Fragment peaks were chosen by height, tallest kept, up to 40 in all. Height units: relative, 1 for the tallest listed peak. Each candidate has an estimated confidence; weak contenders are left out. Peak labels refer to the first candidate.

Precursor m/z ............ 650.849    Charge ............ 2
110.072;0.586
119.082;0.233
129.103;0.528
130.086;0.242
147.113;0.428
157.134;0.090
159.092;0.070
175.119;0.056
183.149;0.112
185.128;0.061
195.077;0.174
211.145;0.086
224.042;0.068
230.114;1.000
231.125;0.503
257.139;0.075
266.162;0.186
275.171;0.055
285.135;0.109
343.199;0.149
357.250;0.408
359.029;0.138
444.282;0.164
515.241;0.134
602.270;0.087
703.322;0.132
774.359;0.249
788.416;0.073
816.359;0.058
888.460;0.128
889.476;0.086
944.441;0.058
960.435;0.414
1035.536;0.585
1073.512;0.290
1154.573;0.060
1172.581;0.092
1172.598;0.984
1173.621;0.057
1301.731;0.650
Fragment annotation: 147.113 -> y1 +K | 357.250 -> y3 +PI | 444.282 -> y4 +S | 888.460 -> y8 | 1035.536 -> y9 +F | 1172.598 -> y10 +H | 266.162 -> b2 +KH | 944.441 -> b8 | 129.103 -> y1-H2O | 130.086 -> y1-NH3 | 110.072 -> imm(H)
Interpretation: KHFEDTVSPIK - 0.99
Modifications: none
Chemical formula: C59H93N15O18
Bonds covered: 6 of 10
Protein match: Uncharacterized protein YurQ (yurQ, O32158)
Taxon: Bacillus subtilis
Residues whose order the peaks leave open: E4-V7, P9-I10

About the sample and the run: Sample: Bacillus subtilis subsp. subtilis str. 168. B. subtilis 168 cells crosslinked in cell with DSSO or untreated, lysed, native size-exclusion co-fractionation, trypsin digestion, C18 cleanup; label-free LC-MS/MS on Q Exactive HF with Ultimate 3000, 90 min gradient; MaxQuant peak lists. Sample details: strain: 168. The sample was digested using trypsin.